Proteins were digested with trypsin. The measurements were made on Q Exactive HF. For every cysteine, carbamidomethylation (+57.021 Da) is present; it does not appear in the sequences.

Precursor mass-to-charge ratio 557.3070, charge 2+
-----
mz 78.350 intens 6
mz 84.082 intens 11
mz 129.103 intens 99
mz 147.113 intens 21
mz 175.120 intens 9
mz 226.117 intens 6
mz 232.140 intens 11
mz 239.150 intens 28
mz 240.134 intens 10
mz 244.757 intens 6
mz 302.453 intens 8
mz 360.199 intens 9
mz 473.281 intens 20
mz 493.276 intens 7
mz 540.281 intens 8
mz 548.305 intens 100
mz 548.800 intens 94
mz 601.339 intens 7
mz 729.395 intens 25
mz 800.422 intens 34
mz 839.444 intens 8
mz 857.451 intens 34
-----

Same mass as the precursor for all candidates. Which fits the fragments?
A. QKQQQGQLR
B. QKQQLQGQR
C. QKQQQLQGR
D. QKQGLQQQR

C

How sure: 90%
Fragment assignments: y1 +R 175.12 | y2 +G 232.14 | y3 +Q 360.20 | y4 +L 473.28 | y5 +Q 601.34 | y6 +Q 729.40 | y7 +Q 857.45 | y8++ +K 493.28 | b2-H2O 239.15 | b2-NH3 240.13 | p-H2O++ 548.31 | p-NH3++ 548.80 | Imm-K-NH3 84.08